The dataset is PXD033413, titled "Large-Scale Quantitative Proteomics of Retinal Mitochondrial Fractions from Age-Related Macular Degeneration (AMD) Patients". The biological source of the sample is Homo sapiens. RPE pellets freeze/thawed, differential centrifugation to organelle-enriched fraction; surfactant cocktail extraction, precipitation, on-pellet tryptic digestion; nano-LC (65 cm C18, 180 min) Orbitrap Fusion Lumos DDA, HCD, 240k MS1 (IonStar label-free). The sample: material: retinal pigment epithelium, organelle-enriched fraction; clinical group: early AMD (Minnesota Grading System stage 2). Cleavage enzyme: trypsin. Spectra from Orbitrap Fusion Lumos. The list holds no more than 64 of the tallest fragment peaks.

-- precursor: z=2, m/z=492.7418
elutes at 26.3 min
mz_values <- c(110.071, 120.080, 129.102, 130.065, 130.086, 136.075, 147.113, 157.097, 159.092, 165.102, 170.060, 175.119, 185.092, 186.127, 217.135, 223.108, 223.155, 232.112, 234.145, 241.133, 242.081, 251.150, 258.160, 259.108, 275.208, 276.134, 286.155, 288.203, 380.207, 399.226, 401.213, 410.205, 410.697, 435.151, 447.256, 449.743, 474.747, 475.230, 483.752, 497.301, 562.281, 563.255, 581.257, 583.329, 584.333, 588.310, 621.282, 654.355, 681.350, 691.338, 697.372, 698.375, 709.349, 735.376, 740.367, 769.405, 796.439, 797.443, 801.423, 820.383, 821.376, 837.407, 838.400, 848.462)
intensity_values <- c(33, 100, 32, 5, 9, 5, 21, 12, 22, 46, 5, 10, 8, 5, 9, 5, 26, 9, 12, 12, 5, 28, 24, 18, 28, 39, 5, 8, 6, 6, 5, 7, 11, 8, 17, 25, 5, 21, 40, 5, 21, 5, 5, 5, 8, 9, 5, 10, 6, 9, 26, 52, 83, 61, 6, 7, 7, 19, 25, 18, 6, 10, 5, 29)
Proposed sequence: FQFDGDKK
Certainty: 0.99
Molecular formula: C45H65N11O14
Theoretical neutral mass: 983.4712 Da
Precursor error: -2.2 ppm
Matched intensity: 38%
Bonds covered: 6 of 7
Precursor neutral mass: 983.469 Da
Marked peaks: 147.11 = y1 +K | 275.21 = y2 +K | 447.26 = y4 +GD | 562.28 = y5 +D | 709.35 = y6 +F | 837.41 = y7 +Q | 276.13 = b2 +FQ | 129.10 = y1-H2O | 130.09 = y1-NH3 | 691.34 = y6-H2O | 820.38 = y7-NH3 | 410.21 = y7-H2O^2 | 410.70 = y7-NH3^2 | 259.11 = b2-NH3 | 435.15 = internal FDGD | 120.08 = immonium F